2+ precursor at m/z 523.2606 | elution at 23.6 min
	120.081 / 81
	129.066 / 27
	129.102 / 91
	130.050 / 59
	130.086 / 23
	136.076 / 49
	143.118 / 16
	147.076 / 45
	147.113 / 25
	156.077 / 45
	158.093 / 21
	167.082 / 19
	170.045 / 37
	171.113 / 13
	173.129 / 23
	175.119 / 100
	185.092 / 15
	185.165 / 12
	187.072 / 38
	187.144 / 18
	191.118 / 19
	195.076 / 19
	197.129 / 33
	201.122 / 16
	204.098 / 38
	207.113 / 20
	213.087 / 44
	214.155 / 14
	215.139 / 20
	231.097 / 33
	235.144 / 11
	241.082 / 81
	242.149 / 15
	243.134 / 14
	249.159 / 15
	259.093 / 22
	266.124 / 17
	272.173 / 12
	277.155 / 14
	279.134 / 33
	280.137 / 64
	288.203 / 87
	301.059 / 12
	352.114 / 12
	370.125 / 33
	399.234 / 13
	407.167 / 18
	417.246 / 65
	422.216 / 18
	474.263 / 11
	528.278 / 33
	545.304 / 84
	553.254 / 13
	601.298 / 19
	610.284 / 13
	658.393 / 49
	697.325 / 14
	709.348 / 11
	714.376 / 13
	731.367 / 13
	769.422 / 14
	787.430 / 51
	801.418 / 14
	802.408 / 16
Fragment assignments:
- y1-NH3, 158.093
- y1, 175.119
- a2, 231.097
- b2-H2O, 241.082
- b2, 259.093
- y2, 288.203
- b3-H2O, 370.125
- y3-H2O, 399.234
- y3, 417.246
- y4-NH3, 528.278
- y4, 545.304
- y5, 658.393
- y6-H2O, 769.422
- y6, 787.430
Candidate: EEELQEIR (confidence 95%)
Mods: none
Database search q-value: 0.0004
Specificity: one end was not made by the enzyme

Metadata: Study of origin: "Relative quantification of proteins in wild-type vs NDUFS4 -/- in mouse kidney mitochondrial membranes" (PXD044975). Source organism: Mus musculus. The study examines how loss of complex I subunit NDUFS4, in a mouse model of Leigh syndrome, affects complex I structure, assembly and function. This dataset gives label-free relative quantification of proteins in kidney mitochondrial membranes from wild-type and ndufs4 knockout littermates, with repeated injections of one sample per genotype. Sample conditions: material: kidney mitochondrial membranes; genotype: Ndufs4 knockout (-/-); health: Leigh syndrome model; time: age 4-5 weeks. The digest was prepared with trypsin. Fragment spectra were generated by HCD and measured on Q Exactive HF.